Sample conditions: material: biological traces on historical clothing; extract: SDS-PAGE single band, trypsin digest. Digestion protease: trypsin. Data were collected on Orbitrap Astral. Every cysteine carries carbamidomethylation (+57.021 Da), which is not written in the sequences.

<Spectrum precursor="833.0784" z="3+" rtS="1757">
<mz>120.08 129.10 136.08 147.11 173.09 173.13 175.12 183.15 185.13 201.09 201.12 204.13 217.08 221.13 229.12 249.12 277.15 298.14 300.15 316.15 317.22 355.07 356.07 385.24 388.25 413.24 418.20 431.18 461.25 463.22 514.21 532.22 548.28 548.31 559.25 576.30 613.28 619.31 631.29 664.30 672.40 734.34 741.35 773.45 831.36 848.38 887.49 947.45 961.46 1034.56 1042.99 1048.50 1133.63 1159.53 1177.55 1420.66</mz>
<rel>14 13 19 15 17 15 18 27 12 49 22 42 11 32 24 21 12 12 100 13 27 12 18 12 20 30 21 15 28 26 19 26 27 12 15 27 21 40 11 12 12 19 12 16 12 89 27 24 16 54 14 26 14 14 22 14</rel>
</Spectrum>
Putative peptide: AEVIYPISFGGSVETVNDASGTQR (confidence 99%)
Elemental formula: C108H169N29O39
Theoretical neutral mass: 2496.2132 Da
Error: +0.0 ppm
Cleavages seen: 14 of 23
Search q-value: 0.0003
Neutral mass: 2496.213 Da
Stretches of unproven order: A1-E2, P6-G10, G11-V13, G21-Q23
Ion assignments: 120.08 -> F immonium, 136.08 -> Y immonium, 173.09 -> a2, 173.13 -> int IS-CO, 175.12 -> y1, 201.09 -> b2, 201.12 -> int IS, 229.12 -> int EV, 277.15 -> int IY, 298.14 -> int SVE-H2O, 300.15 -> b3, 316.15 -> int SVE, 385.24 -> a4, 413.24 -> b4, 461.25 -> y4, 548.28 -> y5, 548.31 -> a5, 576.30 -> b5, 619.31 -> y6, 734.34 -> y7, 831.36 -> y8-NH3, 848.38 -> y8, 947.45 -> y9, 961.46 -> y19 2+, 1042.99 -> y20 2+, 1048.50 -> y10, 1159.53 -> y11-H2O, 1177.55 -> y11, 1420.66 -> y14